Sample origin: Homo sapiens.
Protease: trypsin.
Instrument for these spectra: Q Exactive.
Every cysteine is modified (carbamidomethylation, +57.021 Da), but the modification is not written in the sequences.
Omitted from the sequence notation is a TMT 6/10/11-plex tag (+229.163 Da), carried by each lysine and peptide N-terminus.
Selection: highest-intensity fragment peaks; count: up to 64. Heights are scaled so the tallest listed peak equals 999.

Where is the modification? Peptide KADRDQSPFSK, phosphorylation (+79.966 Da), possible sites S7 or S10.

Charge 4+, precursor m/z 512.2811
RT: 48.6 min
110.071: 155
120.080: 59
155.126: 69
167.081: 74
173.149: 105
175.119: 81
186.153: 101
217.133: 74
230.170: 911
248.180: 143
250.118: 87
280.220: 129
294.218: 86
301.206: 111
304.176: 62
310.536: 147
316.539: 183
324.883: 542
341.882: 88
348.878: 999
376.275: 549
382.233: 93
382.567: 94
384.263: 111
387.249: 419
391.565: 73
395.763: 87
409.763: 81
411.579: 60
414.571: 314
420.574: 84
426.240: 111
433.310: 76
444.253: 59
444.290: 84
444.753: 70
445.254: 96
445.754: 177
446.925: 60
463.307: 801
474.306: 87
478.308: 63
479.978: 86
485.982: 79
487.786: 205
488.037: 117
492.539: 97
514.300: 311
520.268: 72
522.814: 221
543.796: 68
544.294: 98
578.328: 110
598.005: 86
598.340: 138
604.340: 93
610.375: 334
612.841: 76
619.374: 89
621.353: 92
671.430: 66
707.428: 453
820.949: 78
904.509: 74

Site = S7; peptide = KADRDQS[+79.9663]PFSK. The signal assigned to y2 at 463.307, y3 at 610.375 and y4 at 707.428 is compatible with S7 and not with S10.

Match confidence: 0.99
Labelled peaks: 120.080 imm(F), 230.170 whole tag, 294.218 b1²⁺, 310.536 b4³⁺, 348.878 b5³⁺, 376.275 y1, 387.249 b3²⁺, 391.565 b6³⁺, 463.307 y2, 487.786 prec-H3PO4⁴⁺, 488.037 prec-H3PO4⁴⁺+i, 514.300 b5-NH3²⁺, 522.814 b5²⁺, 578.328 b6-NH3²⁺, 610.375 y3, 621.353 b7-H3PO4²⁺, 707.428 y4, 904.509 y6-H3PO4